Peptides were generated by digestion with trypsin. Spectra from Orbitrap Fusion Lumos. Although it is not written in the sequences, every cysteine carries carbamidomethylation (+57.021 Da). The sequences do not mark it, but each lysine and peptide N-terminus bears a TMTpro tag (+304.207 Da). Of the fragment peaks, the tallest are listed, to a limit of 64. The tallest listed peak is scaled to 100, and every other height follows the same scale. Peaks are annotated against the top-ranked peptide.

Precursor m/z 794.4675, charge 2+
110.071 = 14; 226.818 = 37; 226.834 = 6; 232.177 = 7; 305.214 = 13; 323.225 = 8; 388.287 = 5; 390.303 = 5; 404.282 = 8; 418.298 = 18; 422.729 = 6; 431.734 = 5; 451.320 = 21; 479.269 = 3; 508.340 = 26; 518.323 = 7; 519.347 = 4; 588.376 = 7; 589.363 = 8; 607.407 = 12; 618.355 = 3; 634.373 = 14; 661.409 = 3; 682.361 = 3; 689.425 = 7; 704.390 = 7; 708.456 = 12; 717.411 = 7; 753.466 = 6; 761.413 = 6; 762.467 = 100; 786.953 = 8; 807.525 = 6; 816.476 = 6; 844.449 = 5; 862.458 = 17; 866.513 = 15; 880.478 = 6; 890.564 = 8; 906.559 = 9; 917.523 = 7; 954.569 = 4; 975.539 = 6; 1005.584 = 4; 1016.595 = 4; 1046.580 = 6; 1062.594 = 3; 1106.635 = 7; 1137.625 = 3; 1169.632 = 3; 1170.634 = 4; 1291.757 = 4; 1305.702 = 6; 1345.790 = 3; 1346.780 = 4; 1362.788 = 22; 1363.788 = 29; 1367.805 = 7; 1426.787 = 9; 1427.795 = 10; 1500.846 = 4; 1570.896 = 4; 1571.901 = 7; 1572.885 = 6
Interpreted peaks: y1 = 451.320 | y2 = 508.340 | y3 = 607.407 | y4 = 708.456 | y5 = 807.525 | y6 = 954.569 | y8 = 1170.634 | b1 = 418.298 | b2 = 519.347 | b3 = 634.373 | b5 = 880.478 | b8 = 1137.625 | y6-64 = 890.564 | y7-64 = 1005.584 | y8-64 = 1106.635 | b4-64 = 717.411 | b5-64 = 816.476 | b5-18 = 862.458 | b6-64 = 917.523 | b7-64 = 1016.595 | a1 = 390.303 | p-64^2+ = 762.467 | intact tag = 305.214
Suggested sequence: LTDM[+15.9949]VTVGK
Estimated probability: 99%
Mods: oxidation on M4; Precursor mass error: +0.4 ppm; Intensity explained: 48%; Backbone bonds with an ion: 8 of 8; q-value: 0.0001; Residues whose order the peaks leave open: none